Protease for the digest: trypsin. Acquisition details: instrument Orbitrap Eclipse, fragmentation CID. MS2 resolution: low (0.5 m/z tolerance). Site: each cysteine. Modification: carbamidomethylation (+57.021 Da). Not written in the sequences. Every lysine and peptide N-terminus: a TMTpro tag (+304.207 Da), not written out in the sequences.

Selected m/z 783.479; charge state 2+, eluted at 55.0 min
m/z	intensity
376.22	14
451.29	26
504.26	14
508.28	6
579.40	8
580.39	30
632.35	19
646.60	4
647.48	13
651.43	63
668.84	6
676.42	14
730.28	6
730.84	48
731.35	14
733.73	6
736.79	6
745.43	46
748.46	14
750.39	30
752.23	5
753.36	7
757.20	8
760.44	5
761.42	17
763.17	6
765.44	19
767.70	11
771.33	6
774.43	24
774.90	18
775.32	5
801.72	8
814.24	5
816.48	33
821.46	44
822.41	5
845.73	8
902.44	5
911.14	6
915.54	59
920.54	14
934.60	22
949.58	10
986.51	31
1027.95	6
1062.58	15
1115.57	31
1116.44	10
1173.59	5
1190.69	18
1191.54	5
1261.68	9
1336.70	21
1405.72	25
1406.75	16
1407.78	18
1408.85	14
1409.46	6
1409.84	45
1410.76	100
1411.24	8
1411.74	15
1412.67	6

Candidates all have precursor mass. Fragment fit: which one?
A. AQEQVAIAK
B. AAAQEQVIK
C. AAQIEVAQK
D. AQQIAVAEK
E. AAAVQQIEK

Answer: D

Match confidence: confident
Ions assigned: y1 (451.29), y2 (580.39), y3 (651.43), y4 (750.39), y5 (821.46), y6 (934.60), y7 (1062.58), y8 (1190.69), b1 (376.22), b2 (504.26), b3 (632.35), b4 (745.43), b5 (816.48), b6 (915.54), b7 (986.51), b8 (1115.57), y8-NH3 (1173.59), p-H2O++ (774.43), y5 isotope (822.41), b8 isotope (1116.44), y8 isotope (1191.54)